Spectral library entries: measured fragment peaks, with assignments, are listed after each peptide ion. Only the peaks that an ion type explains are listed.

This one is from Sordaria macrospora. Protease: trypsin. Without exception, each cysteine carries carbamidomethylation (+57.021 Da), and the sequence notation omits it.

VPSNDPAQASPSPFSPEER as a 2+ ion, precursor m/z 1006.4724
169.13	76	a2
175.12	122	y1
185.09	54	internal PS
197.13	91	b2
297.16	137	internal PAQ
304.16	124	y2
368.19	63	internal PAQA
398.20	55	b4
414.16	549	internal PSND
513.23	598	b5
530.26	432	y4
617.29	200	y5
681.32	85	b7
809.38	88	b8
861.41	420	y7
880.42	131	b9
948.44	115	y8
950.43	102	b10-NH3
967.44	113	b10
1045.49	999	y9
1132.53	785	y10
1203.56	590	y11
1331.62	147	y12
1402.65	55	y13
1482.68	93	b15
1499.71	908	y14
Confidence: 99%